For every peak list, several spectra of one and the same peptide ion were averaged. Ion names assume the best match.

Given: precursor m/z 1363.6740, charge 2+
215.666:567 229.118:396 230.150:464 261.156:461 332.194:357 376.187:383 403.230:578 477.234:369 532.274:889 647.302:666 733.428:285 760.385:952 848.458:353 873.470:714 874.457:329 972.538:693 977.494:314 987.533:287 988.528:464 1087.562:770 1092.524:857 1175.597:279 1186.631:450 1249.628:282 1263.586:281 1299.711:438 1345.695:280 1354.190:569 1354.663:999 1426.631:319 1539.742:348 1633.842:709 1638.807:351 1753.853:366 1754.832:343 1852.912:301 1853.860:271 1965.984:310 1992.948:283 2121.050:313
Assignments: b2 229.118; internal-TK 230.150; y2 261.156; y3 332.194; b3 376.187; y4 403.230; b4 477.234; y5 532.274; y6 647.302; b6 733.428; y7 760.385; b7 848.458; y8 873.470; y9 972.538; b8 977.494; y10 1087.562; b9 1092.524; y11 1186.631; y22++ 1249.628; y12 1299.711; precursor-H2O++ 1354.663; b15 1754.832
Best match: DIFTKKDEDGN(+0.98)YLVDVILDEAANK
Conf.: firm
Modifications: deamidation on N11; Elemental formula: C120H188N28O44; Share of listed intensity explained: 64%; Backbone bonds with an ion: 18 of 23; Protein match: 6-phosphogluconate dehydrogenase, decarboxylating (gnd, P00350); Position in protein: 237-260; Taxon: Escherichia coli; Residues the ladder does not order: D1-I2, G10-Y12, N23-K24

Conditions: The sample was prepared from Escherichia coli. Fragmentation technique: HCD.